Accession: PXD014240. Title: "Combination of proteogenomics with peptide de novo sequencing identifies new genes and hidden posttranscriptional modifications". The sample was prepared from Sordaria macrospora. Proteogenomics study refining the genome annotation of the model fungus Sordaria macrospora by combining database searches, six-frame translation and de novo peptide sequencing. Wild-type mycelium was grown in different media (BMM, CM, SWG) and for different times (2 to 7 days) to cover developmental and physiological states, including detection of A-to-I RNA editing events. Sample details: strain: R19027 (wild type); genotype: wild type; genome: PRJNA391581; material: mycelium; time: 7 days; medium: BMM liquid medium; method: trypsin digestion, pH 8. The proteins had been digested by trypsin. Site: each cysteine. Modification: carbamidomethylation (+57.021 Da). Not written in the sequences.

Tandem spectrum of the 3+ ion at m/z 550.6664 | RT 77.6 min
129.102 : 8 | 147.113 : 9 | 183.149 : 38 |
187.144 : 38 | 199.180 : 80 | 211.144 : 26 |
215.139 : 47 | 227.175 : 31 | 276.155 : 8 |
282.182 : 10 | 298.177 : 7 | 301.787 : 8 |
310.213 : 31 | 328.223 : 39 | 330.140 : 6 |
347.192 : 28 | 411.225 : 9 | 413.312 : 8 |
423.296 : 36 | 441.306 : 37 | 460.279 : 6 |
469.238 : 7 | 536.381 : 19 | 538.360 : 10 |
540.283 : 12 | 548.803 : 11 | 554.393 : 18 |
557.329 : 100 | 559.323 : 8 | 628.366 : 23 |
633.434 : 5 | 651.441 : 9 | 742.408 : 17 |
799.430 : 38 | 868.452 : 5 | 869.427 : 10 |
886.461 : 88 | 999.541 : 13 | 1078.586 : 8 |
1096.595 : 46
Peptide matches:
* LITILPLSGNAPIAEK (prob. 0.99)
PTMs: none
Molecular formula: C76H132N18O22
Mass error: +0.6 ppm
Protein: FAD-binding PCMH-type domain-containing protein (SMACR_03171, A0A8S9A6Z9)
Observed mass: 1648.977 Da
Order taken from the database: none
Peak annotations: [(147.113, "y1"), (276.155, "y2"), (347.192, "y3"), (460.279, "y4"), (557.329, "y5"), (628.366, "y6"), (742.408, "y7"), (799.430, "y8"), (886.461, "y9"), (999.541, "y10"), (1096.595, "y11"), (548.803, "y11 2+"), (227.175, "b2"), (328.223, "b3"), (441.306, "b4"), (554.393, "b5"), (651.441, "b6"), (129.102, "y1-H2O"), (868.452, "y9-H2O"), (869.427, "y9-NH3"), (1078.586, "y11-H2O"), (310.213, "b3-H2O"), (423.296, "b4-H2O"), (536.381, "b5-H2O"), (633.434, "b6-H2O"), (199.180, "a2"), (413.312, "a4"), (183.149, "LP-CO internal"), (187.144, "IT-CO internal"), (211.144, "LP internal"), (215.139, "IT internal"), (282.182, "API internal"), (298.177, "PLS internal"), (330.140, "SGNA internal"), (411.225, "PIAE internal"), (469.238, "PLSGN internal")]